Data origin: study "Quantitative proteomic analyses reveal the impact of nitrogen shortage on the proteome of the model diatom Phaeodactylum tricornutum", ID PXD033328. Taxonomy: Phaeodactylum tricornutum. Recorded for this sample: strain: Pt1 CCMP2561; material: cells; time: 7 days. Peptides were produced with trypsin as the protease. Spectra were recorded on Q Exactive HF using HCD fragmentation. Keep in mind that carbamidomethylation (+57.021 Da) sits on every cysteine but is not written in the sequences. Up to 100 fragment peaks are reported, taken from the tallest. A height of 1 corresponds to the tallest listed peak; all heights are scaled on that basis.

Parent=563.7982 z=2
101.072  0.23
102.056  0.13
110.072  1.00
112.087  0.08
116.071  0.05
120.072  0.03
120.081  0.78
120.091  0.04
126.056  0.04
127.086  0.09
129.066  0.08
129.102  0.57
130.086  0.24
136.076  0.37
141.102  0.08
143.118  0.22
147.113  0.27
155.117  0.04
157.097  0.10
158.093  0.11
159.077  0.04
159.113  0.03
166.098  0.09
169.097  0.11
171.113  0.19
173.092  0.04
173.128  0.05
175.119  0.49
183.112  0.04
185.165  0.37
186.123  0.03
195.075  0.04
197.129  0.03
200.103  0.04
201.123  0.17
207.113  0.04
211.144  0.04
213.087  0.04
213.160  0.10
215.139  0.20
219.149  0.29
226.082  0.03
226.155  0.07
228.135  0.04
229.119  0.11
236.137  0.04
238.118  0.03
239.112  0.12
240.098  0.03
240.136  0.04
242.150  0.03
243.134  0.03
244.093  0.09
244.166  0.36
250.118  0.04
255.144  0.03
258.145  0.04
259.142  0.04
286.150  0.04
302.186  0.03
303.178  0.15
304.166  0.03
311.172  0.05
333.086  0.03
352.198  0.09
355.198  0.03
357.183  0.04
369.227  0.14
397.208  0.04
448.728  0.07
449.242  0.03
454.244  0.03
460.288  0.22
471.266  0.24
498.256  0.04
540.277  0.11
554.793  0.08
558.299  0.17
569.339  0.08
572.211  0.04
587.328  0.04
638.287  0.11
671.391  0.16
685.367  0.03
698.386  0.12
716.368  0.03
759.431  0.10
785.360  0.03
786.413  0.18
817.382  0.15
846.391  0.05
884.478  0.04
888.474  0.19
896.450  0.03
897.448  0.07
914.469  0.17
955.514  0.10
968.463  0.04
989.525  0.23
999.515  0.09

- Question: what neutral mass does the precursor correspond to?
  Result 1125.582 Da; calc: (m/z − 1.00728) × 2.

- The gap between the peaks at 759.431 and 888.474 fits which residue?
  Subtraction gives 129.043, which matches the residue mass of glutamate (E) (129.043).

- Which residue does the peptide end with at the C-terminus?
  That is arginine (R).

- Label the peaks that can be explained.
  imm(H) at 110.072, y1 at 175.119, y9 at 989.525, y4 at 460.288, y8 at 888.474, imm(E) at 102.056, b2 at 239.112, y1-NH3 at 158.093, y7 at 759.431, precursor-H2O^2 at 554.793, imm(R-NH3) at 112.087, y2-NH3 at 259.142

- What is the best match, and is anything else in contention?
  HTEALDAITR
Estimated confidence: 0.95

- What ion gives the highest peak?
  The peak at m/z 110.072 is the ion imm(H), which here means the immonium ion of histidine.

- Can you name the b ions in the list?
  b2.

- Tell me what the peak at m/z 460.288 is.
  Ion y4 is the peak at m/z 460.288: the last 4 residues (AITR), charge 1+.

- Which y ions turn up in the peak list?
  y1, y4, y7, y8 and y9.